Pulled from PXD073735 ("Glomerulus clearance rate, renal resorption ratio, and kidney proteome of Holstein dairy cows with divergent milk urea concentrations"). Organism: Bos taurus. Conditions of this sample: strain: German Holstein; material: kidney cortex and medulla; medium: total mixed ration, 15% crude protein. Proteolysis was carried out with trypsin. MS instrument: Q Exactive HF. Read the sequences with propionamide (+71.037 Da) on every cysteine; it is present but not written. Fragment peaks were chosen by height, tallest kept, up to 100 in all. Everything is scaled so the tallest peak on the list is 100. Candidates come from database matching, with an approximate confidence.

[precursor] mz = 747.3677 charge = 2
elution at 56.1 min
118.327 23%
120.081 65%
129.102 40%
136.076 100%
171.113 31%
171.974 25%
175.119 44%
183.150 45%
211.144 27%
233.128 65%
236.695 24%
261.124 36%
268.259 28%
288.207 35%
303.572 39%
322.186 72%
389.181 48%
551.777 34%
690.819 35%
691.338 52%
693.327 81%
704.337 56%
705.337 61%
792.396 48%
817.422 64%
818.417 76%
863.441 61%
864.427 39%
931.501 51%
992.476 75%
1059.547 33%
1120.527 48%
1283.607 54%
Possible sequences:
#1 LPYQEAVQQDFR - secure, 99%
PTMs: none
Elemental formula: C67H100N18O21
Monoisotopic mass: 1492.7310 Da
Precursor error: -6.8 ppm
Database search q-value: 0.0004
Observed mass: 1492.721 Da
Residues the ladder does not order: Q8-D10
Peak identities: 175.119 = y1, 322.186 = y2, 693.327 = y5, 792.396 = y6, 863.441 = y7, 992.476 = y8, 1120.527 = y9, 1283.607 = y10, 690.819 = y11++, 211.144 = b2, 551.777 = y9-H2O++, 183.150 = a2, 171.113 = internal-AV, 233.128 = internal-PY-CO, 261.124 = internal-PY, 389.181 = internal-PYQ, 120.081 = F immonium, 136.076 = Y immonium